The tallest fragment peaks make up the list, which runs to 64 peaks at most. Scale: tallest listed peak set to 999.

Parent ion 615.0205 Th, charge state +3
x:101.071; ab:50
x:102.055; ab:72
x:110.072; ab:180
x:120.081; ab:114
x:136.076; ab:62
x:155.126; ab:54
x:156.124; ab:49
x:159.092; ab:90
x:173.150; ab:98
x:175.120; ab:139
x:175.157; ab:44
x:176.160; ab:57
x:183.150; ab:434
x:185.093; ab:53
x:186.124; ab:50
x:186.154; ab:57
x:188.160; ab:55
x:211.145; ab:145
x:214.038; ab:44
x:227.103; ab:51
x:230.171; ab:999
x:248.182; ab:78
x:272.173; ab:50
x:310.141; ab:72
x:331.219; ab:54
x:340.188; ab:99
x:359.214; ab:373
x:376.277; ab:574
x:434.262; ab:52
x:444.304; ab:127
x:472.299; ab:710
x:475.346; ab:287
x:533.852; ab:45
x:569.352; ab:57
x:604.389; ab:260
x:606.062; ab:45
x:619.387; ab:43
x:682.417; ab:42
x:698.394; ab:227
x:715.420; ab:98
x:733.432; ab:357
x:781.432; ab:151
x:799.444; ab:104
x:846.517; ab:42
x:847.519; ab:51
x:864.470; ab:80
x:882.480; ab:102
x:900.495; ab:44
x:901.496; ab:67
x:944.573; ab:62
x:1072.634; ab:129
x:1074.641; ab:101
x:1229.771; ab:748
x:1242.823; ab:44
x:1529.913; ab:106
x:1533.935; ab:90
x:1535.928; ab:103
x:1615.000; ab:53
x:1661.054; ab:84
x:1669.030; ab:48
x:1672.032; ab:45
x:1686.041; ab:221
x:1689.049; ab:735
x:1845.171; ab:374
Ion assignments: 102.055 = imm E; 230.171 = tag ion; 331.219 = a1+; 340.188 = internal IPE; 359.214 = b1+; 376.277 = y1+; 444.304 = a2+; 472.299 = b2+; 475.346 = y2+; 569.352 = b3+; 604.389 = y3+; 698.394 = b4+; 715.420 = y4-H2O+; 733.432 = y4+; 781.432 = b5-H2O+; 799.444 = b5+; 846.517 = y5+; 882.480 = b6-H2O+; 900.495 = b6+
Candidates:
1. [+229.1629]-EIPETTPIEEVK[+229.1629] (99%)
PTMs: a TMT 6/10/11-plex tag on the N-terminus and a TMT 6/10/11-plex tag on K12
Elemental formula: C77[13C]8H141N15[15N]2O27
Precursor mass error: +0.3 ppm
Intensity explained: 47%
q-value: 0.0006
From protein: La-related protein 4 (LARP4, Q71RC2)
Location: 205-216
Taxon: Homo sapiens
Measured neutral mass: 1842.040 Da

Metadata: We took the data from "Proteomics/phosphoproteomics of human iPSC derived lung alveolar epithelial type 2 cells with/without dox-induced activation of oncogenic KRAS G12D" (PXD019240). This sample is of Homo sapiens origin. Sample details: strain: iPSC line with NKX2-1 GFP and SFTPC tdTomato reporters; material: iPSC-derived alveolar epithelial type 2 cells; genotype: doxycycline-inducible KRAS G12D in AAVS1; extract: whole proteome; tmt mix: doxycycline vs vehicle. Proteins were digested with trypsin. Run on Q Exactive HF-X. Note that fragments of known charge are reported as if singly charged.